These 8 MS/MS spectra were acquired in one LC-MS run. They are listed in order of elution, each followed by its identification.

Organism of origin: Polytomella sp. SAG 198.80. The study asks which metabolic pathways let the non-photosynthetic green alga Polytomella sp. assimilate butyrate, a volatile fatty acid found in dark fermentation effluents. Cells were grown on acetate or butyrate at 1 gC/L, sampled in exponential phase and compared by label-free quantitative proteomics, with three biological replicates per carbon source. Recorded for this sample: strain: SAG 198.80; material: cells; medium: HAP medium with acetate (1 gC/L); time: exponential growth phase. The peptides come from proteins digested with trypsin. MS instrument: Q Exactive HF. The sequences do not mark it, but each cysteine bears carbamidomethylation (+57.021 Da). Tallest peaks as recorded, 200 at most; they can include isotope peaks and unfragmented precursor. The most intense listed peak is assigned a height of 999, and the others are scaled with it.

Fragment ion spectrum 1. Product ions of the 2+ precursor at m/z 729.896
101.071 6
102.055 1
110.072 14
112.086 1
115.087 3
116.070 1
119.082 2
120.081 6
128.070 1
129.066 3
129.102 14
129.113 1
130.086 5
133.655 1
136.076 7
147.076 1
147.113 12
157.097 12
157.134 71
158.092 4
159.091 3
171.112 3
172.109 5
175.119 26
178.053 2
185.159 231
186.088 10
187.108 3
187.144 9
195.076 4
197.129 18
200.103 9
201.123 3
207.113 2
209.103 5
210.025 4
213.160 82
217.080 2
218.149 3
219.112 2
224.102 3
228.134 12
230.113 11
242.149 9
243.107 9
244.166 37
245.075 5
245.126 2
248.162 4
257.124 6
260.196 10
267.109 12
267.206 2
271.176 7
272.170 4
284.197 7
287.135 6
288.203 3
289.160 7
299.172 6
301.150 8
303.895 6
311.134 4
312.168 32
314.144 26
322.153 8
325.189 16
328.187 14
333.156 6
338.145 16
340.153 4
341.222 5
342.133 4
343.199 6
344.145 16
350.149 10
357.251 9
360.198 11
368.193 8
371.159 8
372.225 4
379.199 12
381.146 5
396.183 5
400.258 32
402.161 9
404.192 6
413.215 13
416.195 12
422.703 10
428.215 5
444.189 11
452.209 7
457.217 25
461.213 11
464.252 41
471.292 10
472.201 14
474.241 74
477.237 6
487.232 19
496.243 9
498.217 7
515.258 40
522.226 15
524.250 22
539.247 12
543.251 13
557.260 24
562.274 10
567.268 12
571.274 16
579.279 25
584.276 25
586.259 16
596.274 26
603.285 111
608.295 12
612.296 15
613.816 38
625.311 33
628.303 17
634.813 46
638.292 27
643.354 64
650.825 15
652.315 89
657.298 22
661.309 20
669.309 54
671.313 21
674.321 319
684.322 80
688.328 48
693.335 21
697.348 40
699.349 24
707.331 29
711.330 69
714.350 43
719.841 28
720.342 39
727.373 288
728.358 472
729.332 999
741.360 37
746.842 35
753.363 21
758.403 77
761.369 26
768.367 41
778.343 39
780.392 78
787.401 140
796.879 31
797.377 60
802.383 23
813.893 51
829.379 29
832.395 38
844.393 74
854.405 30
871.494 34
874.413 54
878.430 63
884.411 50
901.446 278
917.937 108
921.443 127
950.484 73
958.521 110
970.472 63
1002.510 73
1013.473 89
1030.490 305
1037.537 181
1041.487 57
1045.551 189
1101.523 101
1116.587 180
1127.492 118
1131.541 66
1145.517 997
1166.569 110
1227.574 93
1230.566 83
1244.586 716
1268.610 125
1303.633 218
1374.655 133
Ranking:
#1 LTQASSIDTANLPK	90%
Mods: none
Share of listed intensity explained: 8%
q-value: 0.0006
Order not shown by the fragments: L1-Q3, D8-A10
Annotation: 147.113 (y1); 244.166 (y2); 357.251 (y3); 471.292 (y4); 758.403 (y7); 871.494 (y8); 958.521 (y9); 1045.551 (y10); 1116.587 (y11); 343.199 (b3); 129.102 (y1-H2O); 130.086 (y1-NH3); 613.816 (y12-H2O^2); 197.129 (b2-H2O); 325.189 (b3-H2O); 571.274 (b6-NH3); 187.144 (a2); 101.071 (immonium Q)

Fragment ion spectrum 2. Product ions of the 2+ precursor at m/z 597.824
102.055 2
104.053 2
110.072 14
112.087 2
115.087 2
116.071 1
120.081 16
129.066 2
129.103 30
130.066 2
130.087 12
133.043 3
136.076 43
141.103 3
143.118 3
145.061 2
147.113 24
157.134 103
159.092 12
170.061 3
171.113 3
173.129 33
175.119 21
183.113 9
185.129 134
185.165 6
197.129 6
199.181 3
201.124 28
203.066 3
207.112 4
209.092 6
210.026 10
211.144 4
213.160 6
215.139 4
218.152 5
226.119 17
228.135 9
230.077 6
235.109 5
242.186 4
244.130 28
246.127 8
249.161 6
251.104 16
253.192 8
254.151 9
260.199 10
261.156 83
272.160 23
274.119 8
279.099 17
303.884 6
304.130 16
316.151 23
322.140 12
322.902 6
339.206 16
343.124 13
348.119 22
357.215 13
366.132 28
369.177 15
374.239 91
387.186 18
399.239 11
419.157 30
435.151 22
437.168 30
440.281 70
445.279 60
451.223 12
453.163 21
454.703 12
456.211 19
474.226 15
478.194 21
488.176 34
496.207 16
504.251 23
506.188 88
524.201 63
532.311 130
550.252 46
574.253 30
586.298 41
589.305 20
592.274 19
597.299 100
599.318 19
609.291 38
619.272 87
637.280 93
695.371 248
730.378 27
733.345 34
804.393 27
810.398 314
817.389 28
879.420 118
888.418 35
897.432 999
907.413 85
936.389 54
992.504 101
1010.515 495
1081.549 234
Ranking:
#1 LALSDYSALNK	99%
Mods: none
Share of listed intensity explained: 71%
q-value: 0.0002
Order not shown by the fragments: none
Annotation: 147.113 (y1); 261.156 (y2); 374.239 (y3); 445.279 (y4); 532.311 (y5); 695.371 (y6); 810.398 (y7); 897.432 (y8); 1010.515 (y9); 1081.549 (y10); 185.129 (b2); 129.103 (y1-H2O); 130.087 (y1-NH3); 244.130 (y2-NH3); 357.215 (y3-NH3); 879.420 (y8-H2O); 992.504 (y9-H2O); 157.134 (a2); 589.305 (prec-NH3^2); 173.129 (int(LS-CO)); 183.113 (int(LS-H2O)); 201.124 (int(LS)); 203.066 (int(SD)); 228.135 (int(LN)); 251.104 (int(YS)); 254.151 (int(ALS-H2O)); 272.160 (int(ALS)); 279.099 (int(DY)); 304.130 (int(YSA-H2O)); 316.151 (int(LSD)); 322.140 (int(YSA)); 348.119 (int(SDY-H2O)); 366.132 (int(SDY)); 387.186 (int(ALSD)); 437.168 (int(DYSA)); 453.163 (int(SDYS)); 136.076 (immonium Y)

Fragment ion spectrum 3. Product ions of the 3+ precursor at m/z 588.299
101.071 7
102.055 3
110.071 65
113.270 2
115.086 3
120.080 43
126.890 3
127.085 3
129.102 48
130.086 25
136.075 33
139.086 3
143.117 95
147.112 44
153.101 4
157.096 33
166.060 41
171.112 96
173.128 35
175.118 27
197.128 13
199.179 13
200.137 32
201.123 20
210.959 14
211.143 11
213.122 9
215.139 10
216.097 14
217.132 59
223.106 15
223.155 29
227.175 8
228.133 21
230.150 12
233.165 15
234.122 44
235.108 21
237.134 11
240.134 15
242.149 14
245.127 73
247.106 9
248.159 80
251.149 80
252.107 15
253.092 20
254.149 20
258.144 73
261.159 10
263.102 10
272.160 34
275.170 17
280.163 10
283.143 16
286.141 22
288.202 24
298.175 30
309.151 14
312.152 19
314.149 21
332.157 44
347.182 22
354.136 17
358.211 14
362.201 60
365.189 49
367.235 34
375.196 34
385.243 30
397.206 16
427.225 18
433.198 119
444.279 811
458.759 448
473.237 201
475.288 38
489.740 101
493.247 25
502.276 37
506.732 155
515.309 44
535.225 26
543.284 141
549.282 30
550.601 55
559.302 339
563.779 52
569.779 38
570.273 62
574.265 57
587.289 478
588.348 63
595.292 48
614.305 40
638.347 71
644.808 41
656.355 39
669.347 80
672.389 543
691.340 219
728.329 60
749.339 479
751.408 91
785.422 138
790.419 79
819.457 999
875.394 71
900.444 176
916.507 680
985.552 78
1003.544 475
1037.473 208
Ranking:
#1 IHNLFTHDFYLSQK	90%
Mods: none
Share of listed intensity explained: 15%
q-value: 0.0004
Order not shown by the fragments: L4-F5, T6-H7
Annotation: 147.112 (y1); 275.170 (y2); 362.201 (y3); 475.288 (y4); 638.347 (y5); 785.422 (y6); 900.444 (y7); 569.779 (y9^2); 550.601 (y13^3); 251.149 (b2); 365.189 (b3); 489.740 (b8^2); 644.808 (b10^2); 129.102 (y1-H2O); 130.086 (y1-NH3); 258.144 (y2-NH3); 691.340 (y11-NH3^2); 347.182 (b3-H2O); 223.155 (a2); 101.071 (immonium Q); 110.071 (immonium H); 120.080 (immonium F); 136.075 (immonium Y)

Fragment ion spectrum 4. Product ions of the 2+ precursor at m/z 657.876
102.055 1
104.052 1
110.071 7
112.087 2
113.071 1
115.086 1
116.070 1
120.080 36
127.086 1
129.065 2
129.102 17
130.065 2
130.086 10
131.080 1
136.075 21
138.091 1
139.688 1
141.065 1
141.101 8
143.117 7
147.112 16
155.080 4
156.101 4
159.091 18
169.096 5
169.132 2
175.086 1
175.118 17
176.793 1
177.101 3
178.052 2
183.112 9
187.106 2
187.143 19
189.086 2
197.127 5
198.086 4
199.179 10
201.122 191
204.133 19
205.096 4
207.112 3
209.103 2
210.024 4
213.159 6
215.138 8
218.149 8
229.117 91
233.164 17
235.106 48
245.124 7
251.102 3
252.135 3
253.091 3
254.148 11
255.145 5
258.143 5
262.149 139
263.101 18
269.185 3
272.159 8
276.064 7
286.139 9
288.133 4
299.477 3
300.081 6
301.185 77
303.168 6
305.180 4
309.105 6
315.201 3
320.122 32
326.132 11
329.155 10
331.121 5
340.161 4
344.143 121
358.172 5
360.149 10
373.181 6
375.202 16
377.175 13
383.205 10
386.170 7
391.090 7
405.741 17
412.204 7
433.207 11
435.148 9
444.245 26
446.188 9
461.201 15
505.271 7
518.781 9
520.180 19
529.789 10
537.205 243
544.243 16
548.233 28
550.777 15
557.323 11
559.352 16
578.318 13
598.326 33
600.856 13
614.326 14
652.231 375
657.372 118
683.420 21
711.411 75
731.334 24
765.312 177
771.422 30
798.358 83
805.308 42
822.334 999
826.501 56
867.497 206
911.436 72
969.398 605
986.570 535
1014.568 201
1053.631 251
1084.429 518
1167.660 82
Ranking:
#1 RGDIVGIVGFPGK	90%
Mods: none
Share of listed intensity explained: 21%
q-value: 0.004
Order not shown by the fragments: R1-D3, I4-G6
Annotation: 147.112 (y1); 204.133 (y2); 301.185 (y3); 505.271 (y5); 329.155 (b3); 598.326 (b6); 711.411 (b7); 405.741 (b8^2); 867.497 (b9); 1014.568 (b10); 129.102 (y1-H2O); 130.086 (y1-NH3); 187.106 (y2-NH3); 683.420 (a7); 986.570 (a10); 112.087 (immonium R-NH3); 120.080 (immonium F)

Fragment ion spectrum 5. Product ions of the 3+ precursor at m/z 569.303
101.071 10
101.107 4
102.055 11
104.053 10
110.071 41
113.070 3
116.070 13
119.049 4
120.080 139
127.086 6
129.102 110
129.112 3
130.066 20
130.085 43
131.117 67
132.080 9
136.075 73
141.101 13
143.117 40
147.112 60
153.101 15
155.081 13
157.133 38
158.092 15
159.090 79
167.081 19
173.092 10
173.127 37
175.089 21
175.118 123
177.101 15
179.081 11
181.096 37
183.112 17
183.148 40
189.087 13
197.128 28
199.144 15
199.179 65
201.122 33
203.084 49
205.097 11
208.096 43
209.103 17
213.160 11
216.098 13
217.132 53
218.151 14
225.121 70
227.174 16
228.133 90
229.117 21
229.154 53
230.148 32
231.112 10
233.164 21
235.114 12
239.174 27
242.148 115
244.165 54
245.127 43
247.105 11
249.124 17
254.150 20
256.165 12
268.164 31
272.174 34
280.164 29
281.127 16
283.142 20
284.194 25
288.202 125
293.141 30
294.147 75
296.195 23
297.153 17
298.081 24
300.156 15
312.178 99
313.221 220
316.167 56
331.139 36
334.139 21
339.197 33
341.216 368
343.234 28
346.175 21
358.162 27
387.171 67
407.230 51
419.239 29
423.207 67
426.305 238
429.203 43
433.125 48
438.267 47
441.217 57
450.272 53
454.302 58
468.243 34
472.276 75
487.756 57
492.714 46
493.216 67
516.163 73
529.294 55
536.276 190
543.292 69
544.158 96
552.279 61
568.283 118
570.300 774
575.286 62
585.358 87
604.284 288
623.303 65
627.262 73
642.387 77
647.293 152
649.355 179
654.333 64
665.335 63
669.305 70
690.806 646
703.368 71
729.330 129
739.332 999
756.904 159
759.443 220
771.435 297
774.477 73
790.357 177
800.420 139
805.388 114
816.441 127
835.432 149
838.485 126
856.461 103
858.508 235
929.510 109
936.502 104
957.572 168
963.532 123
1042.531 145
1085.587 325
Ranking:
#1 LQMAIADKWIELM[+15.9949]K	90%
Mods: oxidation on M13
Share of listed intensity explained: 18%
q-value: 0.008
Order not shown by the fragments: L1-Q2, M3-D7
Annotation: 147.112 (y1); 294.147 (y2); 407.230 (y3); 536.276 (y4); 649.355 (y5); 835.432 (y6); 963.532 (y7); 242.148 (b2); 129.102 (y1-H2O); 130.085 (y1-NH3); 230.148 (y2-CH4SO); 343.234 (y3-CH4SO); 472.276 (y4-CH4SO); 585.358 (y5-CH4SO); 771.435 (y6-CH4SO); 1085.587 (y9-CH4SO); 225.121 (b2-NH3); 101.071 (immonium Q); 101.107 (immonium K); 102.055 (immonium E); 104.053 (immonium M); 159.090 (immonium W)

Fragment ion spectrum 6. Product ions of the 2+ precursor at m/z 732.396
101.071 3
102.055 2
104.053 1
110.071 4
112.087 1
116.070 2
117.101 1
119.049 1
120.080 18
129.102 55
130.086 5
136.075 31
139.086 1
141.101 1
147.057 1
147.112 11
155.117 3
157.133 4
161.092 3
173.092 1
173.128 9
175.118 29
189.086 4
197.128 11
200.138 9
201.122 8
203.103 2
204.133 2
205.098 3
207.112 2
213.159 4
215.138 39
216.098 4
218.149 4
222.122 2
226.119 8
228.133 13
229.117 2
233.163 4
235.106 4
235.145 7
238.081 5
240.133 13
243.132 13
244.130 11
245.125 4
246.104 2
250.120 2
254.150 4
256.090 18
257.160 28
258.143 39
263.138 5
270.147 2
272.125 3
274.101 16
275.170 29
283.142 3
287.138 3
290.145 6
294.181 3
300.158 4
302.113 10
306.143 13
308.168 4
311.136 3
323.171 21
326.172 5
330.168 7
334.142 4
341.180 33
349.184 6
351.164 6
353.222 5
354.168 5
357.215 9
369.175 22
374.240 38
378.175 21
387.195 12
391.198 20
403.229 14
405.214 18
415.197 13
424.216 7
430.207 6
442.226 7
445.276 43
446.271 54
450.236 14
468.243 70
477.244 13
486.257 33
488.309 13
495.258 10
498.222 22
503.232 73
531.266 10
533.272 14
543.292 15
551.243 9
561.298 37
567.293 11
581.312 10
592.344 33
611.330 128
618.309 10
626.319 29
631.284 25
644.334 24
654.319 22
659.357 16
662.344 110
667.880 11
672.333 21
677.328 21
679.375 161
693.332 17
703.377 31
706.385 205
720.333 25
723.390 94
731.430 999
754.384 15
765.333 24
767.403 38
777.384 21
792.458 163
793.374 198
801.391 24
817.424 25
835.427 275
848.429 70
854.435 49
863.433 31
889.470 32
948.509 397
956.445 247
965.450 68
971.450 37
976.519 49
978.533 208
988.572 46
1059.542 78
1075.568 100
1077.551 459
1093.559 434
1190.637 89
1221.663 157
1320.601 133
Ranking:
#1 EIKDWLSFAVQK	99%
Mods: none
Share of listed intensity explained: 34%
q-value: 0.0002
Order not shown by the fragments: none
Annotation: 147.112 (y1); 275.170 (y2); 374.240 (y3); 445.276 (y4); 592.344 (y5); 679.375 (y6); 792.458 (y7); 978.533 (y8); 1093.559 (y9); 1221.663 (y10); 611.330 (y10^2); 667.880 (y11^2); 243.132 (b2); 486.257 (b4); 672.333 (b5); 129.102 (y1-H2O); 130.086 (y1-NH3); 257.160 (y2-H2O); 258.143 (y2-NH3); 357.215 (y3-NH3); 662.344 (y6-NH3); 1075.568 (y9-H2O); 659.357 (y11-NH3^2); 353.222 (b3-H2O); 468.243 (b4-H2O); 654.319 (b5-H2O); 767.403 (b6-H2O); 854.435 (b7-H2O); 102.055 (a1); 215.138 (a2); 644.334 (a5); 723.390 (prec-H2O^2); 306.143 (int(SFA)); 405.214 (int(SFAV)); 415.197 (int(DWL)); 430.207 (int(KDW)); 543.292 (int(IKDW)); 101.071 (immonium Q); 120.080 (immonium F)

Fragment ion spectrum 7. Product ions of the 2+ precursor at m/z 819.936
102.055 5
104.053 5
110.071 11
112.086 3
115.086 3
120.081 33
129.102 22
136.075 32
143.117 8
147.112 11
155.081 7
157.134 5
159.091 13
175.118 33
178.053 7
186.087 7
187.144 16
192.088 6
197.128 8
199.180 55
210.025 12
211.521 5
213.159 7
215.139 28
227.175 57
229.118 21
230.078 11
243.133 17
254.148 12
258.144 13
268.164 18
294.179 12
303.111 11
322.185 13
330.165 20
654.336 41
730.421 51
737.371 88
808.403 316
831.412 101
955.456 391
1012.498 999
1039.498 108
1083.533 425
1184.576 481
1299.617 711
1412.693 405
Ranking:
#1 LLLDTAGFAACAIFR	99%
Mods: only the fixed ones
Share of listed intensity explained: 79%
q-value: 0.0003
Order not shown by the fragments: G7-F8, A10-I13
Annotation: 175.118 (y1); 322.185 (y2); 737.371 (y6); 808.403 (y7); 1012.498 (y9); 1083.533 (y10); 1184.576 (y11); 1299.617 (y12); 1412.693 (y13); 227.175 (b2); 199.180 (a2); 229.118 (int(LD)); 303.111 (int(AAC)); 330.165 (int(LDT)); 112.086 (immonium R-NH3); 120.081 (immonium F)

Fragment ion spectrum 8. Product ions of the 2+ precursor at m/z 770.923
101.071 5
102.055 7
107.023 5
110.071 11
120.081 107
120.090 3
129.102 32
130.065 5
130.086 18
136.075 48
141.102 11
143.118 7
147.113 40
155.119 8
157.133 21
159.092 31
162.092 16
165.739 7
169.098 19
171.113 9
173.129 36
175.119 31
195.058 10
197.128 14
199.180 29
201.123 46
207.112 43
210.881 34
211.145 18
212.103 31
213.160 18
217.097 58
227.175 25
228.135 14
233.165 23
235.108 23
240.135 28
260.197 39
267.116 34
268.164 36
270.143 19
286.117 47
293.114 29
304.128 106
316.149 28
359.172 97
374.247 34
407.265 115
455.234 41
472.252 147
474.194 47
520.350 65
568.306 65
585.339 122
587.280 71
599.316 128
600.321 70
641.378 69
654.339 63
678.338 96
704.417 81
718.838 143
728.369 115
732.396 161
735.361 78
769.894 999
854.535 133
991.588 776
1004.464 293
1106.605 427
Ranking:
#1 FSSLDPNFLIFIK	99%
Mods: none
Share of listed intensity explained: 41%
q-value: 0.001
Order not shown by the fragments: F1-S2, S3-D5, P6-L9
Annotation: 147.113 (y1); 260.197 (y2); 407.265 (y3); 520.350 (y4); 991.588 (y8); 235.108 (b2); 129.102 (y1-H2O); 130.086 (y1-NH3); 217.097 (b2-H2O); 304.128 (b3-H2O); 1004.464 (b9-NH3); 207.112 (a2); 173.129 (int(SL-CO)); 199.180 (int(LI-CO)); 201.123 (int(SL)); 212.103 (int(PN)); 227.175 (int(LI)); 316.149 (int(SLD)); 359.172 (int(PNF)); 472.252 (int(PNFL)); 474.194 (int(DPNF)); 585.339 (int(PNFLI)); 120.081 (immonium F)